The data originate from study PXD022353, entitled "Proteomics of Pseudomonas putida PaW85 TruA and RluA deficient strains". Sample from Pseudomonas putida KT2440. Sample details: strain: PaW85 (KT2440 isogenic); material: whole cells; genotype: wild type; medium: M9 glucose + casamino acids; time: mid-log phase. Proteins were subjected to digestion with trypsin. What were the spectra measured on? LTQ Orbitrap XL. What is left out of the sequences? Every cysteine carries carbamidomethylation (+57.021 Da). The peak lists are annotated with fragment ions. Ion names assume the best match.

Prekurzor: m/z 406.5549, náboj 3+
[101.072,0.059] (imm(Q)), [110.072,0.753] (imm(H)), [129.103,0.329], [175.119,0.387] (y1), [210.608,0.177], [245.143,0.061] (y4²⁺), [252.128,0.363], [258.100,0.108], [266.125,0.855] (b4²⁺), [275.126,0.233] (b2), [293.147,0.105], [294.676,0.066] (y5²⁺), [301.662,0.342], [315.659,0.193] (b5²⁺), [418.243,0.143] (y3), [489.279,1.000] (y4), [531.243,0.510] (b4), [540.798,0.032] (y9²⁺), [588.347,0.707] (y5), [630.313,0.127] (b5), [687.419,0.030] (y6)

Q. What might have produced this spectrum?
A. HHQQVVAKDR
Match probability: 99%

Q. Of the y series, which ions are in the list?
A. y1, y3, y4, y5, y6 and y9.

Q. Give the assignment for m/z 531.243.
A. mz=531.243; ion=b4; description=the first 4 residues (HHQQ), charge 1+

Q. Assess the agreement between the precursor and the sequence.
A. Calculated m/z: 406.5548; error: +0.3 ppm.

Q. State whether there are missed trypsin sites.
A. 1 in total, after K8.